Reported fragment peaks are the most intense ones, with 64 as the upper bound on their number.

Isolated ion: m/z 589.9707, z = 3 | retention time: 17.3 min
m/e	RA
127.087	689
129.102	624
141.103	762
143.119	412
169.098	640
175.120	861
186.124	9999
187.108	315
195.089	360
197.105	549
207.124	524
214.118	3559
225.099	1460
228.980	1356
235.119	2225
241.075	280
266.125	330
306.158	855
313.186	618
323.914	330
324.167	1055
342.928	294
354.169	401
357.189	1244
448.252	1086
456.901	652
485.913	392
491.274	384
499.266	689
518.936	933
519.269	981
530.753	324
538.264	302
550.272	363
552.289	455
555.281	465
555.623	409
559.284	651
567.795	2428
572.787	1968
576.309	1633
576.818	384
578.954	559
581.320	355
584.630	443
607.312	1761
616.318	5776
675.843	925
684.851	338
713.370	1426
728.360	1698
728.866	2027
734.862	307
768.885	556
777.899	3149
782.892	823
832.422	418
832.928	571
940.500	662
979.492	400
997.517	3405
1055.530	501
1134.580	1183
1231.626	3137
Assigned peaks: 169.098 (int VS-H2O) | 175.120 (y1) | 186.124 (a2) | 187.108 (int VS) | 195.089 (int HG) | 197.105 (int SH-CO) | 207.124 (int HP-CO) | 214.118 (b2) | 225.099 (int SH) | 235.119 (int HP) | 266.125 (int HQ) | 306.158 (int VSH-H2O) | 313.186 (b3) | 324.167 (int VSH) | 357.189 (y6++) | 448.252 (y4) | 485.913 (y14+++) | 499.266 (y10++) | 518.936 (y15+++) | 519.269 (b5-H2O) | 559.284 (y5-NH3) | 567.795 (y11++) | 576.309 (y5) | 607.312 (y12-H2O++) | 616.318 (y12++) | 675.843 (y13-H2O++) | 684.851 (y13++) | 713.370 (y6) | 728.360 (y14++) | 728.866 (y14++ isotope) | 768.885 (y15-H2O++) | 777.899 (y15++) | 940.500 (y9) | 979.492 (y10-H2O) | 997.517 (y10) | 1055.530 (b11) | 1134.580 (y11) | 1231.626 (y12)
Best hit: NVVSHPHGGGLHQSVSR - very strong, 99%
PTMs: none | Error: -1.2 ppm | Cleavages seen: 11 of 16 | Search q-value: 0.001 | Observed mass: 1766.890 Da | Cleavage: one end was not made by the enzyme

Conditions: Experimental condition: organism: Metallosphaera javensis; material: whole cells; treatment: none (host monoculture). The protease used was trypsin. Fragmentation by HCD; spectra measured on Orbitrap Exploris 480.